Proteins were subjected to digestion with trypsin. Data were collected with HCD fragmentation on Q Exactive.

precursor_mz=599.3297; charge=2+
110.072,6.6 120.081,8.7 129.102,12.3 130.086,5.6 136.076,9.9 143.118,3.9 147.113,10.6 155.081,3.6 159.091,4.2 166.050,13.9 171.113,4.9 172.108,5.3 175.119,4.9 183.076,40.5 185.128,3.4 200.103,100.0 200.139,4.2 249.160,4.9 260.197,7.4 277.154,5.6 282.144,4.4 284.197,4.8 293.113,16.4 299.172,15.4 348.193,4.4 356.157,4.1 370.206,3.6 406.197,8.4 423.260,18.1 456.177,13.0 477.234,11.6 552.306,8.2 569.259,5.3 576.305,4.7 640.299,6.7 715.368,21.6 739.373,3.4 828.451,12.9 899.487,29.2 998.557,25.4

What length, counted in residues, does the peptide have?
It contains 10 residues.

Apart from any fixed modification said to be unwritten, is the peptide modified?
Nope.

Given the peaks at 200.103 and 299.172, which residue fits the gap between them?
They sit 99.069 apart, and that matches valine (V) (residue mass 99.068).

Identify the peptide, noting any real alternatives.
AQVAIYEYLK (0.99)

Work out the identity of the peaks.
y1 +K = 147.113, y2 +L = 260.197, y3 +Y = 423.260, y4 +E = 552.306, y5 +Y = 715.368, y6 +I = 828.451, y7 +A = 899.487, y8 +V = 998.557, b2 +AQ = 200.103, b3 +V = 299.172, b4 +A = 370.206, y1-H2O = 129.102, y1-NH3 = 130.086, b2-NH3 = 183.076, b3-NH3 = 282.144, a2 = 172.108, internal-VA-CO = 143.118, internal-VA = 171.113, internal-AI = 185.128, internal-IY-CO = 249.160, internal-IY = 277.154, internal-VAI = 284.197, internal-YE = 293.113, internal-AIY = 348.193, internal-IYE = 406.197, internal-YEY = 456.177, internal-AIYE = 477.234, internal-IYEY = 569.259, imm(Y) = 136.076

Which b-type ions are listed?
b2, b3 and b4.

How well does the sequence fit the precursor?
Error +0.6 ppm vs. calculated m/z 599.3293.

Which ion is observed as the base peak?
The ion b2 accounts for m/z 200.103: the first 2 residues (AQ), charge 1+.